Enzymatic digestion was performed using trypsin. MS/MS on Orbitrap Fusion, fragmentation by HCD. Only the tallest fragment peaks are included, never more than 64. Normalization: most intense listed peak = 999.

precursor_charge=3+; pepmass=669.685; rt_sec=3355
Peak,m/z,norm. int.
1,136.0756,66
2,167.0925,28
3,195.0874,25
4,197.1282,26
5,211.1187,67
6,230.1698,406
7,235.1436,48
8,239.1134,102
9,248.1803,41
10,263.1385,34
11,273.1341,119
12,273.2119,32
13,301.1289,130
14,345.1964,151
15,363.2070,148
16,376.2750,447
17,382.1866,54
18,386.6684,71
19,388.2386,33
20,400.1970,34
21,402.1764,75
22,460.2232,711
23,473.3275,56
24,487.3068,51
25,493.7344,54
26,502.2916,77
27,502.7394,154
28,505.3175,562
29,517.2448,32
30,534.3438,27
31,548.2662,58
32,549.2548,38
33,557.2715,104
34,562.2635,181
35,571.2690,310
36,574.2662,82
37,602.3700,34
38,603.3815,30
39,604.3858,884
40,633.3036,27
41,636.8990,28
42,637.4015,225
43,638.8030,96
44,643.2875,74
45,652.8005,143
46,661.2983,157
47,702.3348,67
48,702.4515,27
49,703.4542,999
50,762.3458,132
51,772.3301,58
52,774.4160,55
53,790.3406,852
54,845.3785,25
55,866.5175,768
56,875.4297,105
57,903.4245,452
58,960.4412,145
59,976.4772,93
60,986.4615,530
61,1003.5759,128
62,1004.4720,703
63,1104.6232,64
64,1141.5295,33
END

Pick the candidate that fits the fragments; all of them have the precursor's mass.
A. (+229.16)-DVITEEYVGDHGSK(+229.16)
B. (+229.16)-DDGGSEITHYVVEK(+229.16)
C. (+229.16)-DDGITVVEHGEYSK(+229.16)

B, that is, (+229.16)-DDGGSEITHYVVEK(+229.16).

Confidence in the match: 0.99
Assignments: Imm-Y = 136.0756, internal TH-CO = 211.1187, intact tag = 230.1698, internal YV-CO = 235.1436, internal TH = 239.1134, internal YV = 263.1385, internal HY-CO = 273.1341, internal HY = 301.1289, b(1) = 345.1964, y(1) = 376.2750, internal HYV = 400.1970, internal THY = 402.1764, b(2) = 460.2232, y(2)-H2O = 487.3068, y(6) 2+ = 502.2916, y(2) = 505.3175, b(3) = 517.2448, b(9)-H2O 2+ = 562.2635, b(9) 2+ = 571.2690, b(4) = 574.2662, y(3) = 604.3858, a(5) = 633.3036, b(5)-H2O = 643.2875, b(10) 2+ = 652.8005, b(5) = 661.2983, b(11) 2+ = 702.3348, y(4) = 703.4542, a(6) = 762.3458, b(6)-H2O = 772.3301, y(12) 2+ = 774.4160, b(6) = 790.3406, y(5) = 866.5175, a(7) = 875.4297, b(7) = 903.4245, a(8) = 976.4772, b(8)-H2O = 986.4615, y(6) = 1003.5759, b(8) = 1004.4720, y(7) = 1104.6232, b(9) = 1141.5295